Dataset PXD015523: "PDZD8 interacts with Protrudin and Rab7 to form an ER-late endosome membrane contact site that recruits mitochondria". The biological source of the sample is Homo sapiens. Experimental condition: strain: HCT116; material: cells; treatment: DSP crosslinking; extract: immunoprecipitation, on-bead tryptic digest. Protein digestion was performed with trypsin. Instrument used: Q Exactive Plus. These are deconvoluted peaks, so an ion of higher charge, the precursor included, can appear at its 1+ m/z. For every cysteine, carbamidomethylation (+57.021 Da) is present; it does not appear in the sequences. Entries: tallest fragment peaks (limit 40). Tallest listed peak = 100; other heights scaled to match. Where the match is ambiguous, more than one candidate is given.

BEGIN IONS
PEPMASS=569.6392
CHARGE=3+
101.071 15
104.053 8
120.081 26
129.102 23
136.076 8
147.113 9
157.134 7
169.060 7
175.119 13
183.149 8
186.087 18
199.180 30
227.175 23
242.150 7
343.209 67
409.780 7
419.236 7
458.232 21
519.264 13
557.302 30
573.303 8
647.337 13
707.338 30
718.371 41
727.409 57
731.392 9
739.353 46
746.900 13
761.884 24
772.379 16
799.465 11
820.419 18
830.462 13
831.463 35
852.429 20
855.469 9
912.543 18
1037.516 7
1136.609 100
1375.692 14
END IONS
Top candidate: CSIHLQLQGLVDPAR
Probability correct: 0.99
Elemental formula: C73H123N23O22S | Calculated monoisotopic mass: 1705.8934 Da | Precursor error: +1.4 ppm | Explained intensity: 36% | Backbone bonds with an ion: 8 of 14 | Precursor neutral mass: 1705.896 Da
Peak assignments:
* 101.071 = Q immonium
* 175.119 = y1
* 343.209 = y3
* 419.236 = y8-18^2
* 458.232 = y4
* 519.264 = b9^2
* 557.302 = y5
* 727.409 = y7
* 739.353 = b6
* 852.429 = b7
* 855.469 = y8
* 1037.516 = b9